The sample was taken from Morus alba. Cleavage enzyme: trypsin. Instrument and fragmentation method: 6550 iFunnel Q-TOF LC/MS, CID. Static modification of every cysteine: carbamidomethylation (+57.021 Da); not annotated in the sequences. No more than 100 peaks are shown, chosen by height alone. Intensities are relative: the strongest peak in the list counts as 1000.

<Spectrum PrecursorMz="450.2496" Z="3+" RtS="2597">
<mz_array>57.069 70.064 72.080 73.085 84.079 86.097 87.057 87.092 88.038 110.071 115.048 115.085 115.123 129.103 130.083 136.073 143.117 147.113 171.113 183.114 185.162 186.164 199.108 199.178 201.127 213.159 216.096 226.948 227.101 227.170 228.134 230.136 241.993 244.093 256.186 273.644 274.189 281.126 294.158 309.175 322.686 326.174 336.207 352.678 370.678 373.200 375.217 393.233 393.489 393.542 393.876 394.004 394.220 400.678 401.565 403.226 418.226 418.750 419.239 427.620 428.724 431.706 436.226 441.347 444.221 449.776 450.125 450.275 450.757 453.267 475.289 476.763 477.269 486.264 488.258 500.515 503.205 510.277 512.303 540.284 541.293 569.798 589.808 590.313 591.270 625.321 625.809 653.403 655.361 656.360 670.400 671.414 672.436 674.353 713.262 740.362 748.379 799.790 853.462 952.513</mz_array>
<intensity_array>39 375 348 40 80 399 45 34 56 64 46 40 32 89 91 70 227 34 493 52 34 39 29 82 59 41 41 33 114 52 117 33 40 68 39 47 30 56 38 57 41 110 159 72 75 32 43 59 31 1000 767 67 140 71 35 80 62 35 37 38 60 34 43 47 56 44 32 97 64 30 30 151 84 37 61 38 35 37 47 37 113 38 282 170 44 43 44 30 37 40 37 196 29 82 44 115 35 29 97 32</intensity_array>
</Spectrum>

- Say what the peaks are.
  70.064 is Imm-P, 72.080 is Imm-V, 73.085 is Imm-V isotope, 86.097 is Imm-L/I, 110.071 is Imm-H, 143.117 is a(2), 171.113 is b(2), 274.189 is y(2), 393.542 is y(10)³⁺, 393.876 is y(10)³⁺ isotope, 403.226 is y(3), 418.226 is y(7)-H2O²⁺, 476.763 is y(8)²⁺, 477.269 is y(8)²⁺ isotope, 540.284 is y(4), 541.293 is y(9)²⁺, 589.808 is y(10)²⁺, 590.313 is y(10)²⁺ isotope, 625.321 is y(11)²⁺, 740.362 is y(6), 853.462 is y(7), 952.513 is y(8)

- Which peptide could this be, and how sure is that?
  VAPEVIAEHT[+27.9949]VR
Confidence: very likely